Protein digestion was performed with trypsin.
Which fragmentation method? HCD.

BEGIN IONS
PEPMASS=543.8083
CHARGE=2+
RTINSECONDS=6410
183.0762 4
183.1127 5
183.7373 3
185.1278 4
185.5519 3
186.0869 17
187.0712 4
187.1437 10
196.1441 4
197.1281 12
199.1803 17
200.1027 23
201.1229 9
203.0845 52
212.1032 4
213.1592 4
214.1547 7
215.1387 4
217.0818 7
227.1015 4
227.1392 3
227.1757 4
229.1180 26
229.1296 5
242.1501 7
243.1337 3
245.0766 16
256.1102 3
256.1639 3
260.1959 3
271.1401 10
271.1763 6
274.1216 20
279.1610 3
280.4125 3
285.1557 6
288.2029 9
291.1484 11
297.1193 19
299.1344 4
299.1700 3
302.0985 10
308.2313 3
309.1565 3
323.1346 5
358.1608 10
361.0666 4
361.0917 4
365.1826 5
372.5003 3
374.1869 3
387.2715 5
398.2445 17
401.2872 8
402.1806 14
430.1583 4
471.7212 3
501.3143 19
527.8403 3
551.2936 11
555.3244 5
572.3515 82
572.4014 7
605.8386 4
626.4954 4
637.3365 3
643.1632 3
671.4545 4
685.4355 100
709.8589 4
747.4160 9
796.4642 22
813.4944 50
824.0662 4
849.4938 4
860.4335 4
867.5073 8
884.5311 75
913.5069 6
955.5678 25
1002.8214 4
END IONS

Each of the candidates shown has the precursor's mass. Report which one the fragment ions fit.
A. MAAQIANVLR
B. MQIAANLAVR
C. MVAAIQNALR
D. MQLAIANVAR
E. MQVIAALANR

MAAQIANVLR (A). Counting the matched b and y ions gives 11 for A, 2 for B, 2 for C, 1 for D and 1 for E.

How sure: 0.99
Marked peaks: 185.13 = IA internal; 186.09 = AN internal; 200.10 = AQ internal; 203.08 = b2; 213.16 = VL internal; 214.15 = QI-CO internal; 242.15 = QI internal; 256.11 = b3-H2O; 271.14 = AAQ internal; 271.18 = y2-NH3; 274.12 = b3; 285.16 = ANV internal; 288.20 = y2; 299.17 = IAN internal; 374.19 = a4; 387.27 = y3; 402.18 = b4; 501.31 = y4; 555.32 = y5-NH3; 572.35 = y5; 685.44 = y6; 796.46 = y7-NH3; 813.49 = y7; 867.51 = y8-NH3; 884.53 = y8; 955.57 = y9